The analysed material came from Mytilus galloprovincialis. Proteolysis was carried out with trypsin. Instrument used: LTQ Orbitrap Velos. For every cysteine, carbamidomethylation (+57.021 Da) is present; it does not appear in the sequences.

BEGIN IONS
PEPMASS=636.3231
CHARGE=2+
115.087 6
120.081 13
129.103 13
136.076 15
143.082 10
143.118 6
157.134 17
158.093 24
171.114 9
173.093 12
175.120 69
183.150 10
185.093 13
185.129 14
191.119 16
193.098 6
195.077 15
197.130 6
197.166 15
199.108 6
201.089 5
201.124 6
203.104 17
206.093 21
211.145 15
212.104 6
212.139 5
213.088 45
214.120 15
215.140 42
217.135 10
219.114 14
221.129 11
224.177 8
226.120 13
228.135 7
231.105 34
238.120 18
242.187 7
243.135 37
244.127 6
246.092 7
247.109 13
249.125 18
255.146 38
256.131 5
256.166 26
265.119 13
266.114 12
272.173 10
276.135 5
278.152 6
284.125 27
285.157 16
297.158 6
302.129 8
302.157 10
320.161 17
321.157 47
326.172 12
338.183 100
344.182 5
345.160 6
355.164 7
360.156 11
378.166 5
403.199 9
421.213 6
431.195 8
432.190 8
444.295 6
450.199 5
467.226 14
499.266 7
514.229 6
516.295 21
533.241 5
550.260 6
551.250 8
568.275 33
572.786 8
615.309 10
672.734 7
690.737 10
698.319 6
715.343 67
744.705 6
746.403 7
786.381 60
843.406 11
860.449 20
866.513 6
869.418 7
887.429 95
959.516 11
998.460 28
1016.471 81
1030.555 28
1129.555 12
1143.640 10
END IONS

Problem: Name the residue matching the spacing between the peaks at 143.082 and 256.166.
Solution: The spacing of 113.084 matches leucine or isoleucine (L/I), whose residue mass is 113.084.

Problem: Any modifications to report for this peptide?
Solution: Nope.

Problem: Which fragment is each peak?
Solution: {"y1": 175.120, "y2": 338.183, "y3": 467.226, "y4": 568.275, "y5": 715.343, "y6": 786.381, "y7": 887.429, "y8": 1016.471, "y9": 1129.555, "b2": 143.082, "b3": 256.166, "y1-NH3": 158.093, "y2-NH3": 321.157, "y3-NH3": 450.199, "y4-H2O": 550.260, "y4-NH3": 551.250, "y5-NH3": 698.319, "y7-H2O": 869.418, "y8-H2O": 998.460, "a2": 115.087, "AI-CO internal": 157.134, "TA internal": 173.093, "AI internal": 185.129, "AF-CO internal": 191.119, "IE-CO internal": 215.140, "AF internal": 219.114, "FT-CO internal": 221.129, "IE internal": 243.135, "FT internal": 249.125, "TAF internal": 320.161, "IET-H2O internal": 326.172, "IET internal": 344.182, "FTE-H2O internal": 360.156, "FTE internal": 378.166, "immonium F": 120.081, "immonium Y": 136.076}

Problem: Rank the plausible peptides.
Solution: AAIETAFTEYR
ID confidence: high, 99%
Not ruled out: none found

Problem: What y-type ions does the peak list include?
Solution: y1, y2, y3, y4, y5, y6, y7, y8 and y9.

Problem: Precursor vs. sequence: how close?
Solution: Against the calculated m/z of 636.3170, the error is +9.6 ppm.

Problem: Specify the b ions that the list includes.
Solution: b2 and b3.